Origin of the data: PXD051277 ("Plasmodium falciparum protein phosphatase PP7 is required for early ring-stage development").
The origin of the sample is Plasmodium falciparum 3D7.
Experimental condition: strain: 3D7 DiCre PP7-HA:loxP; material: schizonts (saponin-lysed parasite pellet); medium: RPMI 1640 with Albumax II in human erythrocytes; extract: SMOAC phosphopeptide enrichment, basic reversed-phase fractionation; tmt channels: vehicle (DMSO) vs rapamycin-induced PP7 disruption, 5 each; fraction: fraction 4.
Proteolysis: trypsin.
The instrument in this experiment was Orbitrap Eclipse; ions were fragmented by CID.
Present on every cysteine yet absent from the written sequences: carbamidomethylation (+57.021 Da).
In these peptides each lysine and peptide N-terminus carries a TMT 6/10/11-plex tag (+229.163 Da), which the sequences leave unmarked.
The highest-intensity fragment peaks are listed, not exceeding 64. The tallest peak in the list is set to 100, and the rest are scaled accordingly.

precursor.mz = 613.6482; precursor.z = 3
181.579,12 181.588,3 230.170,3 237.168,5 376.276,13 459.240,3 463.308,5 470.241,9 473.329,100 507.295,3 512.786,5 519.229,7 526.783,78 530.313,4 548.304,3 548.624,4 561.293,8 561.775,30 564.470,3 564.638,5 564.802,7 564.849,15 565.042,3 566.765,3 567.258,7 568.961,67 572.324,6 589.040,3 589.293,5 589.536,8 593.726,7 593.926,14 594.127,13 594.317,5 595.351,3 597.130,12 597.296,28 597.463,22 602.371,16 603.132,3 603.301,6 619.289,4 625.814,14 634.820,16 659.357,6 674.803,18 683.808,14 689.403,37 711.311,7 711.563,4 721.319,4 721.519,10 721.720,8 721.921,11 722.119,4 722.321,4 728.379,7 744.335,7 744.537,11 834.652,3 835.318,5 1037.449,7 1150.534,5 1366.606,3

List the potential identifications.
* SNVES[Phospho]PNISEPK | high

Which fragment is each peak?
230.170 is whole tag, 237.168 is y2++, 376.276 is y1, 473.329 is y2, 507.295 is y7++, 530.313 is b3, 602.371 is y3, 659.357 is b4, 689.403 is y4, 728.379 is b5-H3PO4, 1037.449 is b7, 1150.534 is b8, 1366.606 is b10

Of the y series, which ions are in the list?
y1, y2, y3, y4 and y7.

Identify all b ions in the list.
b3, b4, b7, b8 and b10.

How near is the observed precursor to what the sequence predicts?
A theoretical m/z of 613.6482 puts the error at 0.0 ppm.

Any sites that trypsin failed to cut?
None were missed.